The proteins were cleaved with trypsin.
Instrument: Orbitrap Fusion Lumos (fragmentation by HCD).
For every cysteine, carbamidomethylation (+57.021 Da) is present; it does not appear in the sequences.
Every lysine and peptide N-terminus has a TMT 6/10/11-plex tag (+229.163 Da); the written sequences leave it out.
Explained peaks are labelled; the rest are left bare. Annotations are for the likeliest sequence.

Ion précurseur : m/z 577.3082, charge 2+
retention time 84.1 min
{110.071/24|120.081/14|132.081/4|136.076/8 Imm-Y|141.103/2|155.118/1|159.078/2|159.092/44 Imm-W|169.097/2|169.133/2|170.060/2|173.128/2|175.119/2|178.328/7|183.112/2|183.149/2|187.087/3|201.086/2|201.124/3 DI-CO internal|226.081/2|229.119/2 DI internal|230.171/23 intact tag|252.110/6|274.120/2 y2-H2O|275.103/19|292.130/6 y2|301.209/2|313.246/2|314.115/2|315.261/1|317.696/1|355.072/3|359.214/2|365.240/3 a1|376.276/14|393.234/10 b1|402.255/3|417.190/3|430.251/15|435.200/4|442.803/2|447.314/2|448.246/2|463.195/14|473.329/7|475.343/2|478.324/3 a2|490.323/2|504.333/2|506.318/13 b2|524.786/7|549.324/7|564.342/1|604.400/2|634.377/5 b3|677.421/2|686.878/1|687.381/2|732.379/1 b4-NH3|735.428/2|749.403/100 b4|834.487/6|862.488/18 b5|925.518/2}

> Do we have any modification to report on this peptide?
No modification to report.

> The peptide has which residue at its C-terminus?
The residue is serine (S).

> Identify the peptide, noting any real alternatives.
YLQDIWS
Confidence: strong, 85%

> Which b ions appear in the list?
b1, b2, b3, b4 and b5.